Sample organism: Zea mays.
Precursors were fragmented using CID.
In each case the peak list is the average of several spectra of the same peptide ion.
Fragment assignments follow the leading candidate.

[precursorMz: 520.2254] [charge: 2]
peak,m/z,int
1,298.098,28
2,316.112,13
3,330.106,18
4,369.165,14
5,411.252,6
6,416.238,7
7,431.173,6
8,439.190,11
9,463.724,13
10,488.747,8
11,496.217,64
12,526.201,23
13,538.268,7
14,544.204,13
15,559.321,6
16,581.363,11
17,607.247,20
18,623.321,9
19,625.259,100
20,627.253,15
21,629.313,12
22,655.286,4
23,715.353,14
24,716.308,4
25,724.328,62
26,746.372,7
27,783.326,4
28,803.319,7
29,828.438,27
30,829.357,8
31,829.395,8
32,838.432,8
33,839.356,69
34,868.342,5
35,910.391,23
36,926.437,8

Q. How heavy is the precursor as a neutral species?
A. 1038.436 Da; that is (m/z − 1.00728) times 2.

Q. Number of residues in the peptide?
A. The peptide is 9 residues long.

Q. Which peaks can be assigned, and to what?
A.
  298.098 b3-H2O
  316.112 b3
  431.173 int(DVES)
  496.217 y4
  526.201 b5-H2O
  607.247 y5-H2O
  625.259 y5
  724.328 y6
  839.356 y7
  910.391 y8

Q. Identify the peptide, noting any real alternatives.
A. EADVESMMK, secure, 99%

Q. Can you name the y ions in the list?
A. y4, y5, y6, y7 and y8.